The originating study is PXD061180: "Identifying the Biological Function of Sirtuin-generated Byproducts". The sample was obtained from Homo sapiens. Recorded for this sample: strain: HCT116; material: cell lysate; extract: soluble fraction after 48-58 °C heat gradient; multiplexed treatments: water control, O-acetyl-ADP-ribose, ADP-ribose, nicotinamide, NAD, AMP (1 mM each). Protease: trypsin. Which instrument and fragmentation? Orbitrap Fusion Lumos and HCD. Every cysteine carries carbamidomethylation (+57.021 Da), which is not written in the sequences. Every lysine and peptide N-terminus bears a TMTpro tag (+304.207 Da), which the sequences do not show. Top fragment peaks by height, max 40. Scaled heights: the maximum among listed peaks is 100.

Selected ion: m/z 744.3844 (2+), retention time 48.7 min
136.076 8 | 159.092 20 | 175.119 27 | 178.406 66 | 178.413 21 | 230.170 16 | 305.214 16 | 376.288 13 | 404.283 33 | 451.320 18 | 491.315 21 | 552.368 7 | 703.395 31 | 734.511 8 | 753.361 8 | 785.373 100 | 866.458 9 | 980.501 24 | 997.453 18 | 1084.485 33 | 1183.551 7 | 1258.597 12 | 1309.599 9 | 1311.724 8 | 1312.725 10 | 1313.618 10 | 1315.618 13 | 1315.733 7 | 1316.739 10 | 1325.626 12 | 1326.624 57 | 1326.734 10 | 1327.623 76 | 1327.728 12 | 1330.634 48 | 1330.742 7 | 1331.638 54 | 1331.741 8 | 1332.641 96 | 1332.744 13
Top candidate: VSPDYNWFR [0.99]
Modified residues: only the fixed ones; Molecular formula: C64[13C]7H99N15[15N]2O18; Mass error: +0.9 ppm; Share of listed intensity explained: 36%; Bonds covered: 6 of 8; From protein: Maspardin (SPG21, Q9NZD8); Residues: 6-14; Order taken from the database: P3-D4, W7-F8
Ions assigned:
136.076  Y immonium
159.092  W immonium
175.119  y1
305.214  intact tag
376.288  a1
404.283  b1
491.315  b2
703.395  b4
785.373  y5
866.458  b5
980.501  b6
997.453  y7
1084.485  y8